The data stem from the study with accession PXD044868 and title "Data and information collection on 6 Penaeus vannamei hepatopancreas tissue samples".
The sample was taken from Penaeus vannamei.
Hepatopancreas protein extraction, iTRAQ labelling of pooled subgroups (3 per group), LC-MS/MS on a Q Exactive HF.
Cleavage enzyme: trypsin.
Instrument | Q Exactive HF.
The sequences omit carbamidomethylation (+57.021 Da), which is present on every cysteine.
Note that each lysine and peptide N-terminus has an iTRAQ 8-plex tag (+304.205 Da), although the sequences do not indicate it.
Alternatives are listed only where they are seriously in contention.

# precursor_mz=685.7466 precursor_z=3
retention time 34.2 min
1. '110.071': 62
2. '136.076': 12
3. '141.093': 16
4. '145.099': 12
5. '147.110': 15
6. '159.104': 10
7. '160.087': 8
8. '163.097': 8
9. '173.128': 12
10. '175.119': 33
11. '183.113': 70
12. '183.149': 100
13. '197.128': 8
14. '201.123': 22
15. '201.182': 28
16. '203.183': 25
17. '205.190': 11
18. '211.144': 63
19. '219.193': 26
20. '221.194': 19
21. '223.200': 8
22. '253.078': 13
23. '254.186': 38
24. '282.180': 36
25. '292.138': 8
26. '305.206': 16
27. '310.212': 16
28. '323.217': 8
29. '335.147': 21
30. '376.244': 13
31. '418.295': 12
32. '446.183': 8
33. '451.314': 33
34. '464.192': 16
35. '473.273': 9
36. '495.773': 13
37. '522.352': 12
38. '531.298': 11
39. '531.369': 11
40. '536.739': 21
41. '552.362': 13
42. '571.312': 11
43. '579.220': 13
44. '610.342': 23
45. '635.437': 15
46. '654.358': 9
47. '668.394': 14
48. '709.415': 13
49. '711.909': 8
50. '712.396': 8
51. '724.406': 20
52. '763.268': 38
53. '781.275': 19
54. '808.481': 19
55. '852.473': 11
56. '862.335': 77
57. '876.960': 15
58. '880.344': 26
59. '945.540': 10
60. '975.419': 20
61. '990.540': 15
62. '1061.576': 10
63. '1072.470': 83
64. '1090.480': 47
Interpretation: AIGYVHAPGHIIAK - 0.85
Modifications: only the fixed ones | Chemical formula: C82[13C]14H155N25[15N]2O22 | Matched intensity: 15% | Bond coverage: 8 of 13 | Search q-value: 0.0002 | Source protein: Lipocalin/cytosolic fatty-acid binding domain-containing protein (C7M84_008704, A0A3R7QN91) | Residues: 96-109 | Organism: Penaeus vannamei | Cleavage: one end was not made by the enzyme | Residues whose order the peaks leave open: I2-Y4, A7-H10
Annotation: 451.314 is y1 | 522.352 is y2 | 635.437 is y3 | 376.244 is b1 | 709.415 is b4 | 808.481 is b5 | 945.540 is b6 | 473.273 is b6²⁺ | 654.358 is b10²⁺ | 110.071 is H immonium | 136.076 is Y immonium